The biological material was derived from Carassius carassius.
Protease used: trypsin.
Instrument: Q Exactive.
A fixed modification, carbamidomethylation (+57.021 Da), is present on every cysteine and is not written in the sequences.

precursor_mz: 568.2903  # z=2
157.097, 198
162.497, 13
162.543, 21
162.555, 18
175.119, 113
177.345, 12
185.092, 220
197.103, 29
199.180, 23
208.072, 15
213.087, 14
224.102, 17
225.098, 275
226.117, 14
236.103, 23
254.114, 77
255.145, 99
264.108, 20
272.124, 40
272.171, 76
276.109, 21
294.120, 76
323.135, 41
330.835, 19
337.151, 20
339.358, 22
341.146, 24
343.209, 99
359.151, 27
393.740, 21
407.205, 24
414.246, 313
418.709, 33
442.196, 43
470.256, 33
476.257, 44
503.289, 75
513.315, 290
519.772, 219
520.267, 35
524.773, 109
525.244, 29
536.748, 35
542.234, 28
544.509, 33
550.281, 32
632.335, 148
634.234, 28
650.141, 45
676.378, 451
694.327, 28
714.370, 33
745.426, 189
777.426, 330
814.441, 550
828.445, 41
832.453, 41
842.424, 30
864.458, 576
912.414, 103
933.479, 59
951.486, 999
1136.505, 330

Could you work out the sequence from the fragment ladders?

The uncharged mass of the precursor at m/z 568.2903 (2+) is 1134.566 Da.

y series, C-terminal end first, starting from the mass of water plus a proton (19.018):
y1 175.119: +156.101 = R
y2 272.171: +97.052 = P
y3 343.209: +71.038 = A
y4 414.246: +71.037 = A
y5 513.315: +99.069 = V
y6 676.378: +163.063 = Y
y7 777.426: +101.048 = T
y8 864.458: +87.032 = S
y9 951.486: +87.028 = S
Remainder from the last y ion to MH+: 184.09 = a gap consistent with P + S

Here is the b series, read from the N-terminus and starting from a proton (1.007):
b2 185.092: +184.085 = a gap consistent with P + S
b3 272.124: +87.032 = S
b4 359.151: +87.027 = S

Result: [184.085 Da]SSTYVAAPR, incomplete where a mass is shown.

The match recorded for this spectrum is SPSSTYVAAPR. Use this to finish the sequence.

184.085 Da is SP, whose residues add up to 184.085.
Peptide mass: 1134.567 Da (calculated).

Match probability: 0.99
Assigned peaks: 175.12 is y1 | 272.17 is y2 | 343.21 is y3 | 414.25 is y4 | 513.32 is y5 | 676.38 is y6 | 777.43 is y7 | 864.46 is y8 | 951.49 is y9 | 524.77 is y10++ | 185.09 is b2 | 272.12 is b3 | 359.15 is b4 | 255.15 is y2-NH3 | 933.48 is y9-H2O | 254.11 is b3-H2O | 341.15 is b4-H2O | 442.20 is b5-H2O | 157.10 is a2